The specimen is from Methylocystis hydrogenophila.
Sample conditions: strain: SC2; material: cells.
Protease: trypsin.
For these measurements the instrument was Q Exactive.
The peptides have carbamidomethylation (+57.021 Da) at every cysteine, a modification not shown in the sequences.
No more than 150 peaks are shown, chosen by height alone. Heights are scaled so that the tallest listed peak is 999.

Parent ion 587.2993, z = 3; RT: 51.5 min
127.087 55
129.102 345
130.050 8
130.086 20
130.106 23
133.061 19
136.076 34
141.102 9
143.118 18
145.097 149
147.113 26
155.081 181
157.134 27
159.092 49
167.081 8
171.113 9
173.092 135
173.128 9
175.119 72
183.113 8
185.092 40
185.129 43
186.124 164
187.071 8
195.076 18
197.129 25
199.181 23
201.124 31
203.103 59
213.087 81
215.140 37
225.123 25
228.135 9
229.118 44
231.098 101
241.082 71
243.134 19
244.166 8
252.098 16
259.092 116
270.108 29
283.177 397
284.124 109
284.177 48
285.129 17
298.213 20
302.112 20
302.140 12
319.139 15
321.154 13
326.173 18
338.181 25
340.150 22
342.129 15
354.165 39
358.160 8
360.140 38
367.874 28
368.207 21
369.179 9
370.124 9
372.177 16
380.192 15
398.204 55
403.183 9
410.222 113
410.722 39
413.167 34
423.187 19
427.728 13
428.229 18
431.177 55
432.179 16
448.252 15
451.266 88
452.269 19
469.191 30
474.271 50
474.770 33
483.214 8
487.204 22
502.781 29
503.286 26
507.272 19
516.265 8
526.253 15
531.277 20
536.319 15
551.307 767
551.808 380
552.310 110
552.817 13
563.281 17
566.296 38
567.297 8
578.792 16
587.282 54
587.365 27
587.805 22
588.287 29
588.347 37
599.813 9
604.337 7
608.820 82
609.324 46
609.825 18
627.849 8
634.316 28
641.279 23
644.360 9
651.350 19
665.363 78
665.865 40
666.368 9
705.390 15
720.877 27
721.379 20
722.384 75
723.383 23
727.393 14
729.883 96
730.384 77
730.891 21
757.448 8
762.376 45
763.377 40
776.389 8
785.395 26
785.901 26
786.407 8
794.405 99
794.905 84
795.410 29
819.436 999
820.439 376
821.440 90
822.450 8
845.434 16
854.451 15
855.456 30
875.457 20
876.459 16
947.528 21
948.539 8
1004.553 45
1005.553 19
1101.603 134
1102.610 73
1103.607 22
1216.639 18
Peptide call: ATEELDPGKPGVDIYR (0.99)
Molecular formula: C77H122N20O27 | Share of listed intensity explained: 81% | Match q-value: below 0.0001 | From protein: DNA-directed RNA polymerase subunit beta (rpoB, A0ABX6EIZ4) | Position in protein: 748-763 | Residues the ladder does not order: A1-T2
Peak assignments: y1+ 175.119, y2+ 338.181, y3+ 451.266, y4+ 566.296, y5+ 665.363, y6+ 722.384, y7+ 819.436, y7++ 410.222, y8+ 947.528, y8++ 474.271, y9+ 1004.553, y9++ 502.781, y10+ 1101.603, y10++ 551.307, y11+ 1216.639, y11++ 608.820, y13++ 729.883, y14++ 794.405, b2+ 173.092, b4+ 431.177, y2-NH3+ 321.154, y11-H2O++ 599.813, y13-H2O++ 720.877, y14-H2O++ 785.395, b2-H2O+ 155.081, b3-H2O+ 284.124, b4-H2O+ 413.167, b5-H2O+ 526.253, b6-H2O+ 641.279, a2+ 145.097, a4+ 403.183, internal-DP-CO 185.092, internal-GK 186.124, internal-LD-CO 201.124, internal-TE-CO 203.103, internal-DP 213.087, internal-EL-CO 215.140, internal-EL-H2O 225.123, internal-LD 229.118, internal-TE 231.098, internal-EE-H2O 241.082, internal-EL 243.134, internal-EE 259.092, internal-DPG 270.108, internal-PGK 283.177, internal-LDP 326.173, internal-ELD-H2O 340.150, internal-TEE-H2O 342.129, internal-EEL-H2O 354.165, internal-ELD 358.160, internal-TEE 360.140, internal-PGVD 369.179, internal-EEL 372.177, internal-DPGK 398.204, internal-EELD 487.204, internal-PGKPGV 536.319, imm Y 136.076, internal-PGK isotope 284.177, b3-H2O+ isotope 285.129, y7++ isotope 410.722, b4+ isotope 432.179, y3+ isotope 452.269, y8++ isotope 474.770, y9++ isotope 503.286, y10++ isotope 551.808, y10++ 2nd isotope 552.310, y10++ 3rd isotope 552.817, y4+ isotope 567.297, y11++ isotope 609.324, y11++ 2nd isotope 609.825, y5+ isotope 666.368, y13-H2O++ isotope 721.379, y6+ isotope 723.383, y13++ isotope 730.384, y13++ 2nd isotope 730.891, y14-H2O++ isotope 785.901, y14-H2O++ 2nd isotope 786.407, y14++ isotope 794.905, y14++ 2nd isotope 795.410, y7+ isotope 820.439, y7+ 2nd isotope 821.440, y7+ 3rd isotope 822.450, y8+ isotope 948.539, y9+ isotope 1005.553, y10+ isotope 1102.610, y10+ 2nd isotope 1103.607